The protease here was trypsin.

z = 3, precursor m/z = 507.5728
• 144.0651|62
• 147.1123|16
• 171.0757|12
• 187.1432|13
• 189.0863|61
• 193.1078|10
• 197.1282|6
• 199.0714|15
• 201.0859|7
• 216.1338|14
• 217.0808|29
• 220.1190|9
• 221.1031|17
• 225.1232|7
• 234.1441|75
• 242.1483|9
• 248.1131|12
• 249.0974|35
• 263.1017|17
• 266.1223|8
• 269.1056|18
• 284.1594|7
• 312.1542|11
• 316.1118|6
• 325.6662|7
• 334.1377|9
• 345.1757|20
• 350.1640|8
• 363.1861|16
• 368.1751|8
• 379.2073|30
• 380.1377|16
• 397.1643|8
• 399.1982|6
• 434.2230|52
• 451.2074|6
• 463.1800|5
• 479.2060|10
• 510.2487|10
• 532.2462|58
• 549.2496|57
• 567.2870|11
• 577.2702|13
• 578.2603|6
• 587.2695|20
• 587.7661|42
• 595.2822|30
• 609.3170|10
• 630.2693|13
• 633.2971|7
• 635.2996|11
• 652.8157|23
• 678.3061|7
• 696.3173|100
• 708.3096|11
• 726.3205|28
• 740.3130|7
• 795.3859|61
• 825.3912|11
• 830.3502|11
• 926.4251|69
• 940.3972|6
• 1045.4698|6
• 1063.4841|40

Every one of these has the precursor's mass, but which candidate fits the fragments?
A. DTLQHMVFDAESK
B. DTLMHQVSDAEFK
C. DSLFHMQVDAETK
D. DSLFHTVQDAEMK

Pick A, DTLQHMVFDAESK. How many b and y ions does each candidate match? 15 for A, 7 for B, 1 for C and 1 for D.

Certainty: firm, 99%
Explained peaks:
m/z 696.3173: y6
m/z 234.1441: y2
m/z 926.4251: y8
m/z 795.3859: y7
m/z 189.0863: a2
m/z 532.2462: y9^2+
m/z 549.2496: y5
m/z 434.2230: y4
m/z 587.7661: y10-NH3^2+
m/z 1063.4841: y9
m/z 595.2822: b5
m/z 379.2073: int. LQH
m/z 217.0808: b2
m/z 726.3205: b6
m/z 652.8157: y11^2+
m/z 345.1757: y3-H2O
m/z 587.2695: y10-H2O^2+
m/z 269.1056: int. HM
m/z 263.1017: int. FD
m/z 147.1123: y1
m/z 363.1861: y3
m/z 199.0714: b2-H2O
m/z 216.1338: y2-H2O
m/z 577.2702: b5-H2O
m/z 708.3096: b6-H2O
m/z 825.3912: b7
m/z 312.1542: b3-H2O
m/z 567.2870: a5
m/z 510.2487: int. LQHM
m/z 242.1483: int. LQ
m/z 334.1377: int. FDA
m/z 368.1751: int. HMV
m/z 397.1643: int. QHM
m/z 266.1223: y5-H2O^2+
m/z 201.0859: int. AE
m/z 678.3061: y6-H2O
m/z 578.2603: b5-NH3
m/z 316.1118: int. DAE
m/z 1045.4698: y9-H2O
m/z 463.1800: int. FDAE